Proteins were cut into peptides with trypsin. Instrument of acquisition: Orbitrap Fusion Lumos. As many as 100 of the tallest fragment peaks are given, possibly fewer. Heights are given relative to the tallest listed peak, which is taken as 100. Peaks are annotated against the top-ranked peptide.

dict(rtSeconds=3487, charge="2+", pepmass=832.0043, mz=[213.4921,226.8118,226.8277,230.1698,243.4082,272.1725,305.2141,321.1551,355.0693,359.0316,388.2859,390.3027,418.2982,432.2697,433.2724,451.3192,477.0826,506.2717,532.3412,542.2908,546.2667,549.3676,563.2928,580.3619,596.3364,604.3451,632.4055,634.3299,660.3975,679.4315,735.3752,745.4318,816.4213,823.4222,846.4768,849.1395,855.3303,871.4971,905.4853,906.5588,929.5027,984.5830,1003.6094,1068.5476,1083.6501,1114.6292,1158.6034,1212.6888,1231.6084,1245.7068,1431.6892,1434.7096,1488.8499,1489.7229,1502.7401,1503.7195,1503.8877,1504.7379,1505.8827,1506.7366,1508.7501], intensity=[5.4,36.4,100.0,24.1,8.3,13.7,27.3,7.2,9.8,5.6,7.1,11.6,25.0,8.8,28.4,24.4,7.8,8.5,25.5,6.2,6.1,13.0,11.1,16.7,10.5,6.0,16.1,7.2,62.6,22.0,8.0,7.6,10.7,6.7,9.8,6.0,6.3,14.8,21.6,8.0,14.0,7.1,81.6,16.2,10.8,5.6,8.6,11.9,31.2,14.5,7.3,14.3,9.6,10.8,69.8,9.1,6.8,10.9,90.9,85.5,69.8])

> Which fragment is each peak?
y1 +K(tmtpro): 451.32
y2 +E: 580.36
y3 +V: 679.43
y6 +GGI: 906.56
y7 +P: 1003.61
y9 +NQ: 1245.71
b1 +(tmtpro)-L: 418.30
b2 +N: 532.34
b3 +Q: 660.40
b6 +PGG: 871.50
b7 +I: 984.58
b8 +V: 1083.65
b9 +E: 1212.69
a1: 390.30
a3: 632.41
tag ion: 305.21

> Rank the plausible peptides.
(tmtpro)-LNQPGGIVEK(tmtpro), very strong, 99%

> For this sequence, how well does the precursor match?
Using the theoretical m/z of 832.0054, one obtains an error of -1.3 ppm.